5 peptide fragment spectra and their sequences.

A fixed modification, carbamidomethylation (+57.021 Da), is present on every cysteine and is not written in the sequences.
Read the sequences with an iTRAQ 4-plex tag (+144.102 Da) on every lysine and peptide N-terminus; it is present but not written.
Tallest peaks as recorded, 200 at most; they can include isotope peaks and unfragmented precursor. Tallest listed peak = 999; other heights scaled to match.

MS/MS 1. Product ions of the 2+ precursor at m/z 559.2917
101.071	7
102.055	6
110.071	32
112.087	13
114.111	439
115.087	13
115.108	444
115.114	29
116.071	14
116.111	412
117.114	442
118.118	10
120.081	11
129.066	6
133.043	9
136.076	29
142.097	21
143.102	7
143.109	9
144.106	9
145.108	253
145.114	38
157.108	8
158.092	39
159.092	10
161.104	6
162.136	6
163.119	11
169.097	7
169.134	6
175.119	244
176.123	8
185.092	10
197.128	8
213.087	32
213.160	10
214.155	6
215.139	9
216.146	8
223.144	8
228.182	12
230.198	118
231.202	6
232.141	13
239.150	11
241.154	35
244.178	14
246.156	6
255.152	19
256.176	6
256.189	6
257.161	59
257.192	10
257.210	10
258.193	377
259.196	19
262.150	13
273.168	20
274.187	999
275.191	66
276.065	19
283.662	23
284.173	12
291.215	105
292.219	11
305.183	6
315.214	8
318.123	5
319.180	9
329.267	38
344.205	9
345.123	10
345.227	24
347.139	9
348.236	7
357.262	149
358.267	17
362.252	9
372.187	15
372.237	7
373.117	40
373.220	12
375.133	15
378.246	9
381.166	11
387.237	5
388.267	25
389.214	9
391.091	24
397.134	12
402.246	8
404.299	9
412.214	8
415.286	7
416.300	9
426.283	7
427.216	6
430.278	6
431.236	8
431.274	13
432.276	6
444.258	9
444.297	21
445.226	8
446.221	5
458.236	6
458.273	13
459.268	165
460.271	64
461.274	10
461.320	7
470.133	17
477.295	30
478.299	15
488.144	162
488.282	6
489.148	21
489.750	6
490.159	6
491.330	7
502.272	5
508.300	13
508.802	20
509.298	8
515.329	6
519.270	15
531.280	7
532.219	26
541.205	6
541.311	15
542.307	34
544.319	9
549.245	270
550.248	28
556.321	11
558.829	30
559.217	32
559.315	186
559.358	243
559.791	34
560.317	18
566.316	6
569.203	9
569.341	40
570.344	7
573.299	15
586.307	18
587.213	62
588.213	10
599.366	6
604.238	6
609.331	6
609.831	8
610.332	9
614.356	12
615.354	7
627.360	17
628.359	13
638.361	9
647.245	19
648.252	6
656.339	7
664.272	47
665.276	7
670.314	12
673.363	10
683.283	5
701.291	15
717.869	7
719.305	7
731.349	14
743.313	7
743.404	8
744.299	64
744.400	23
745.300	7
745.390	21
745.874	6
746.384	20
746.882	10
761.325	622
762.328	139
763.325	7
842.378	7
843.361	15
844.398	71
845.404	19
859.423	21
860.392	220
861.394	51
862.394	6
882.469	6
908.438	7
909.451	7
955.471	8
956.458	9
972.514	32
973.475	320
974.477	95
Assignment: LVPDCDVR
Estimated confidence: very high, 99%
Runners-up: n/a
Mods: only the fixed ones; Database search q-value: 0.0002; Taxon: Mus musculus; Observed mass: 1116.569 Da
Peaks accounted for:
ion	m/z
imm. R-17	112.09
tag reporter	114.11
tag reporter	115.11
tag reporter	115.11
tag reporter	116.11
tag reporter	117.11
tag reporter M+1	118.12
imm. C(cam)	133.04
tag ion	145.11
y1-18	157.11
y1-17	158.09
internal VP-28	169.13
y1	175.12
y1 M+1	176.12
internal PD-28	185.09
internal VP	197.13
internal PD	213.09
a1	230.20
a1 M+1	231.20
y2-18	256.18
y2-17	257.16
b1	258.19
b1 M+1	259.20
y2	274.19
y2 M+1	275.19
internal DC	276.07
a2	329.27
b2	357.26
b2 M+1	358.27
y3-17	372.19
internal PDC	373.12
internal CDV	375.13
y6^2	381.17
y3	389.21
internal DCD	391.09
internal PDCD	488.14
internal PDCD M+1	489.15
internal DCDV	490.16
y4-17	532.22
y4	549.25
y4 M+1	550.25
b4	569.34
b4 M+1	570.34
internal PDCDV	587.21
internal PDCDV M+1	588.21
y5-17	647.25
y5-17 M+1	648.25
y5	664.27
y5 M+1	665.28
y6-18	743.31
y6-17	744.30
y6-17 M+1	745.30
y6	761.33
y6 M+1	762.33
y6 M+2	763.33
y7-18	842.38
y7-17	843.36
b6	844.40
b6 M+1	845.40
y7	860.39
y7 M+1	861.39
y7 M+2	862.39

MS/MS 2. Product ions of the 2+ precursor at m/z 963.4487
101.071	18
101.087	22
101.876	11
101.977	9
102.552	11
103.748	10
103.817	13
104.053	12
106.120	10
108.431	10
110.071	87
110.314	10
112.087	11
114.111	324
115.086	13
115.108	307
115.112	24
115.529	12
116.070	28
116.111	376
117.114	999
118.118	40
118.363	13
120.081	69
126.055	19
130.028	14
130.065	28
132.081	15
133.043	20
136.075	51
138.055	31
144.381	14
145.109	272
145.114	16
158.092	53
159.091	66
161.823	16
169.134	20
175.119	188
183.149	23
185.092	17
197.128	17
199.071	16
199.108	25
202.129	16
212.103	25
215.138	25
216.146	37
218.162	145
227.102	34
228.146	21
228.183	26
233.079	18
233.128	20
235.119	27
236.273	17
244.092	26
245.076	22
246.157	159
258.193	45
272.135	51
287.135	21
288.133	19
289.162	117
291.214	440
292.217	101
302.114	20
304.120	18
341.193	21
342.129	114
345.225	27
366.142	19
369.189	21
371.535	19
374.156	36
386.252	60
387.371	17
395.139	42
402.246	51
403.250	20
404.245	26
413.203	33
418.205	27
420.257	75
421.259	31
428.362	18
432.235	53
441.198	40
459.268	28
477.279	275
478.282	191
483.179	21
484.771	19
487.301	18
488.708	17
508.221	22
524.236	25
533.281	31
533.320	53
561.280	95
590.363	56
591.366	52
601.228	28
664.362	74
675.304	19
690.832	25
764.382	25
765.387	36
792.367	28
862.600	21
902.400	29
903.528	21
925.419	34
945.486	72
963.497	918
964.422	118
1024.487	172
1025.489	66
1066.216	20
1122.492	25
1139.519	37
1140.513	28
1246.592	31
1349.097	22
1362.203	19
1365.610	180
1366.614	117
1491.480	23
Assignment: TWEPEDVCSFLENR
Estimated confidence: very high, 99%
Runners-up: n/a
Mods: only the fixed ones; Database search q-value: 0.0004; Taxon: Mus musculus; Observed mass: 1924.883 Da
Peaks accounted for:
ion	m/z
imm. R-17	112.09
tag reporter	114.11
tag reporter	115.11
tag reporter	115.11
tag reporter	116.11
tag reporter	117.11
tag reporter M+1	118.12
imm. F	120.08
imm. C(cam)	133.04
tag ion	145.11
y1-17	158.09
imm. W	159.09
y1	175.12
a1	218.16
b1	246.16
y2-17	272.14
y2	289.16
internal PED	342.13
internal CSF	395.14
a2	404.25
y3	418.21
b2	432.24
internal PEDV	441.20
internal CSFL	508.22
a3	533.28
b3	561.28
internal PEDVC	601.23
y6	765.39
b6	902.40
y7	925.42
y8	1024.49
y8 M+1	1025.49
y9-17	1122.49
y9	1139.52
y9 M+1	1140.51
y11	1365.61
y11 M+1	1366.61

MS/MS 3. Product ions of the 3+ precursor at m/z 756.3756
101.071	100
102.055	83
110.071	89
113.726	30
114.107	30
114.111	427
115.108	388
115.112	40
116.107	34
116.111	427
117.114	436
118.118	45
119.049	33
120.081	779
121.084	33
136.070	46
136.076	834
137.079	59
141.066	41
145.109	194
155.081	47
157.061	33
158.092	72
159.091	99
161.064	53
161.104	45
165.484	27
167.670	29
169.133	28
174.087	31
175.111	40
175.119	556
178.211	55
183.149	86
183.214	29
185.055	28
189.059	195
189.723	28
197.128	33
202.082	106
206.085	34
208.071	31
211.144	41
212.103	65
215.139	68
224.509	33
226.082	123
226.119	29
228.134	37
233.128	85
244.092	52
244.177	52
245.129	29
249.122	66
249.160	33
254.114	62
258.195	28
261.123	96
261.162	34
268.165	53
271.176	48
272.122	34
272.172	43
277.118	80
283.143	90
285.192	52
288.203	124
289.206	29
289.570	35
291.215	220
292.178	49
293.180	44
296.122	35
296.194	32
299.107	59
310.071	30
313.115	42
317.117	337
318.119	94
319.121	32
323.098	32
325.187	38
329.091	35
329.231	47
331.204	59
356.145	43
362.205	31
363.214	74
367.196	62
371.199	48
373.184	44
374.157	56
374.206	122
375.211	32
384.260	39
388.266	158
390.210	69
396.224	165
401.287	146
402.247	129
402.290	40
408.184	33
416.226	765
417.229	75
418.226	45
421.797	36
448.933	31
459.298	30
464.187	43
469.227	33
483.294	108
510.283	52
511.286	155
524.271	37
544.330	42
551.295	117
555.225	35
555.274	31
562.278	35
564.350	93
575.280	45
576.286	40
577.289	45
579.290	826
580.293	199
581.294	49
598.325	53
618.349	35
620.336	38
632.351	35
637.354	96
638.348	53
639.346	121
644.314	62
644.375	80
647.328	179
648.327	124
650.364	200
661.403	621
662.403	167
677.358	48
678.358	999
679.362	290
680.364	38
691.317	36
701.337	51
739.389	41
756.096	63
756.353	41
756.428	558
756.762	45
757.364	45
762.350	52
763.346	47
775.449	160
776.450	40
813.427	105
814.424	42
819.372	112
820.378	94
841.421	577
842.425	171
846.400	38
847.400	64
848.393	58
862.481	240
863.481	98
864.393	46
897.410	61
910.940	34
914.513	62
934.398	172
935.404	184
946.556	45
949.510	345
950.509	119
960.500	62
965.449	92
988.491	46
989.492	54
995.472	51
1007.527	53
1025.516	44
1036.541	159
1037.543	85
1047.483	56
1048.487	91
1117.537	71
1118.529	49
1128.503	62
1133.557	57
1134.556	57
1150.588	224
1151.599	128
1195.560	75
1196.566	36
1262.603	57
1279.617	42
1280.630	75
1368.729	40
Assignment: VGDYVYFENSSSNPYLIR
Estimated confidence: very high, 99%
Runners-up: n/a
Mods: only the fixed ones; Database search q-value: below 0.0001; Observed mass: 2266.105 Da
Peaks accounted for:
ion	m/z
imm. E	102.06
tag reporter	114.11
tag reporter	114.11
tag reporter	115.11
tag reporter	115.11
tag reporter	116.11
tag reporter	116.11
tag reporter	117.11
tag reporter M+1	118.12
imm. F	120.08
imm. F M+1	121.08
imm. Y	136.08
imm. Y M+1	137.08
tag ion	145.11
y1-17	158.09
internal NS-28	174.09
y1	175.12
internal NS	202.08
internal NP	212.10
internal EN-18	226.08
internal PY-28	233.13
internal EN	244.09
b1	244.18
internal FE-28	249.12
internal PY	261.12
y2-17	271.18
internal FE	277.12
y2	288.20
y2 M+1	289.21
y5^2	331.20
internal PYL	374.21
internal PYL M+1	375.21
y3-17	384.26
y3	401.29
y3 M+1	402.29
b3	416.23
b3 M+1	417.23
a4	551.30
y4	564.35
b4	579.29
b4 M+1	580.29
b4 M+2	581.29
y5-17	644.38
a5	650.36
y5	661.40
y5 M+1	662.40
b5	678.36
b5 M+1	679.36
b5 M+2	680.36
y6	775.45
y6 M+1	776.45
a6	813.43
a6 M+1	814.42
b6	841.42
b6 M+1	842.43
y7	862.48
y7 M+1	863.48
y8	949.51
y8 M+1	950.51
a7	960.50
b7	988.49
b7 M+1	989.49
y9	1036.54
y9 M+1	1037.54
b8	1117.54
y10-17	1133.56
y10-17 M+1	1134.56
y10	1150.59
y10 M+1	1151.60
y11-17	1262.60
y11	1279.62

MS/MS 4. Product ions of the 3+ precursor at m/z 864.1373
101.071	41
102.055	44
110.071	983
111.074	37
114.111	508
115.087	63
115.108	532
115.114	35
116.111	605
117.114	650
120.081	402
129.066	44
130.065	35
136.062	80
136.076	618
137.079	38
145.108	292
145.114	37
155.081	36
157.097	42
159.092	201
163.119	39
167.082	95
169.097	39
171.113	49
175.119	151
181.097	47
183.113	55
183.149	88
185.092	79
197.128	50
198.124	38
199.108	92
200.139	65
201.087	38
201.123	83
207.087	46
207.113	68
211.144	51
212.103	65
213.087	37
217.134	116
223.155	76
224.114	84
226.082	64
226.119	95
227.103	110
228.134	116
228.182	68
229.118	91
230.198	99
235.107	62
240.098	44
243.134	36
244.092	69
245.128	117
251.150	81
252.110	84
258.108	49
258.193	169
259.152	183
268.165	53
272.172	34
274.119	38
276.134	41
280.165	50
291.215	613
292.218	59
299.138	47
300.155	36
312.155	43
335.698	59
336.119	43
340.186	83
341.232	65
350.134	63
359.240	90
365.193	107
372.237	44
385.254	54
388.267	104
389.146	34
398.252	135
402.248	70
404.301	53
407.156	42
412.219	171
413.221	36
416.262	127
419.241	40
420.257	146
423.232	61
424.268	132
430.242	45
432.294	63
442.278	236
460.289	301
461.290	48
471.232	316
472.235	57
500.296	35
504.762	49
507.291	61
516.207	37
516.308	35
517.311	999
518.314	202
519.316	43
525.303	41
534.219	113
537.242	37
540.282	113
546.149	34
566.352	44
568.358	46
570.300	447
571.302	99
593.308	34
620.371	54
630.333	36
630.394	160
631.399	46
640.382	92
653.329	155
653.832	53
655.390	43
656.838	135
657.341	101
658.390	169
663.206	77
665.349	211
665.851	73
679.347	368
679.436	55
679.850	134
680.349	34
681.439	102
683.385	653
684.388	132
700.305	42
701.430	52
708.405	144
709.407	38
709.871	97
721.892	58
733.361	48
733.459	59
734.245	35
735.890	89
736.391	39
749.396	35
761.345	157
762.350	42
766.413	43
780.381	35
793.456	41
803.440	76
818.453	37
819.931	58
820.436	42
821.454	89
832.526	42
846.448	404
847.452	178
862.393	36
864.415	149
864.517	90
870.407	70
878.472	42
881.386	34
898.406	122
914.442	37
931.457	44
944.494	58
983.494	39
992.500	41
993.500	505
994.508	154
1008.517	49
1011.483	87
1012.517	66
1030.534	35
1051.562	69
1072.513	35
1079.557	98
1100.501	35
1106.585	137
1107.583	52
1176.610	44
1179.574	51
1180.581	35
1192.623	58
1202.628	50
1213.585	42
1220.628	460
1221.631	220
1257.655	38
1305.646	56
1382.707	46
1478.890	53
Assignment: NPDVLYPSLNIGSFDLAIPEK
Estimated confidence: very high, 99%
Runners-up: n/a
Mods: only the fixed ones; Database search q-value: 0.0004; Taxon: Mus musculus; Observed mass: 2589.390 Da
Peaks accounted for:
ion	m/z
imm. E	102.06
tag reporter	114.11
tag reporter	115.11
tag reporter	115.11
tag reporter	116.11
tag reporter	117.11
imm. F	120.08
imm. Y	136.08
imm. Y M+1	137.08
tag ion	145.11
b1	259.15
y1	291.22
y1 M+1	292.22
internal DLA	300.16
internal PDV	312.16
internal IPE	340.19
internal SFD	350.13
y2-18	402.25
internal GSFD	407.16
internal PSLN	412.22
internal PSLN M+1	413.22
y2	420.26
b3	471.23
b3 M+1	472.24
y3	517.31
y3 M+1	518.31
y3 M+2	519.32
internal PSLNI	525.30
b4	570.30
b4 M+1	571.30
y4	630.39
y4 M+1	631.40
a5	655.39
b5	683.39
b5 M+1	684.39
y5	701.43
a6	818.45
b6	846.45
b6 M+1	847.45
b8-18	1012.52
b8	1030.53
b10	1257.66

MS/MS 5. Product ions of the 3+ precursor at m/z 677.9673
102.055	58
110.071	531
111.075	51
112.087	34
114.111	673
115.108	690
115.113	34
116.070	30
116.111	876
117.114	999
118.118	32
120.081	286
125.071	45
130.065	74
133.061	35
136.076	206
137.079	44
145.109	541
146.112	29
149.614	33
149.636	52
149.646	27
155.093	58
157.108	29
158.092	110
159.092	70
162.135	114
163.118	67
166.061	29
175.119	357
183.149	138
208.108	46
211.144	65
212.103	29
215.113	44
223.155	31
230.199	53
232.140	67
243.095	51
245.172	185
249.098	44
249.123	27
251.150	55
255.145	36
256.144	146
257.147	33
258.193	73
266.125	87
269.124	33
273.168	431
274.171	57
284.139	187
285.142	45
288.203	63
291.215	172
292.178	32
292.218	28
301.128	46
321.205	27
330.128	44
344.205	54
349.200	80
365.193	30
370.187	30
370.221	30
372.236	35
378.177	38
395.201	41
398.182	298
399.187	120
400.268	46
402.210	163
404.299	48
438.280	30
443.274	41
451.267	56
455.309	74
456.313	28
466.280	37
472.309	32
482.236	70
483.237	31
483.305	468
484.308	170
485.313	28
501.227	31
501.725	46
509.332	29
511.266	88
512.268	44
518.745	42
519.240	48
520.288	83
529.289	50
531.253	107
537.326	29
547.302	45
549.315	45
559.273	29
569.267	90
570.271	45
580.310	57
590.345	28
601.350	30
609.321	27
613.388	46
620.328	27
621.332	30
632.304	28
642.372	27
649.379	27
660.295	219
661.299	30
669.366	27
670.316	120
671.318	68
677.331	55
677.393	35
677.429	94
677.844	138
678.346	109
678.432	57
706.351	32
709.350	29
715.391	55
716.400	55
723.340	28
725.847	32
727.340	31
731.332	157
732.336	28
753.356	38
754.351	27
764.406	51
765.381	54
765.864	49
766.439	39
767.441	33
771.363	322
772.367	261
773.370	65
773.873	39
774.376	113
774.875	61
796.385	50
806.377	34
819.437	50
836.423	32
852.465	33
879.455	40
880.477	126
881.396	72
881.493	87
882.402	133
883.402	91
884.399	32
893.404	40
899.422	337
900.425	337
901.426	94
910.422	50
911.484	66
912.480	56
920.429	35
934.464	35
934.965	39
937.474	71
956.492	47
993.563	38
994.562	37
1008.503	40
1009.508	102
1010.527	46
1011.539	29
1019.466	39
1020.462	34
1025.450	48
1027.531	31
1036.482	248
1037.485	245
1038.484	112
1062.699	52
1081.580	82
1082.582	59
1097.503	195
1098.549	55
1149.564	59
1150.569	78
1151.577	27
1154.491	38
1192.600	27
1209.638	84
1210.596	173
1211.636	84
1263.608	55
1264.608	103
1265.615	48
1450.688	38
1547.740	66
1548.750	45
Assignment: AADEEAFEDNSEEYIR
Estimated confidence: very high, 99%
Runners-up: n/a
Mods: only the fixed ones; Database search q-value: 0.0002; Taxon: Mus musculus; Observed mass: 2030.880 Da
Peaks accounted for:
ion	m/z
imm. E	102.06
imm. R-17	112.09
tag reporter	114.11
tag reporter	115.11
tag reporter	115.11
tag reporter	116.11
tag reporter	117.11
tag reporter M+1	118.12
imm. F	120.08
imm. Y	136.08
imm. Y M+1	137.08
tag ion	145.11
tag ion M+1	146.11
y1-18	157.11
y1-17	158.09
y1	175.12
y2	288.20
b3	402.21
y3	451.27
b4	531.25
y4	580.31
a5	632.30
b5	660.30
b5 M+1	661.30
y5	709.35
b6	731.33
b6 M+1	732.34
y6	796.39
y7-17	893.40
y7	910.42
y8	1025.45
y9	1154.49

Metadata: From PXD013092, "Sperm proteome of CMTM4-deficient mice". Source species: Mus musculus. Recorded for this sample: material: sperm; itraq mix: Cmtm4 knockout and wild type. The sample was digested using trypsin. Tandem mass spectra were obtained on Q Exactive.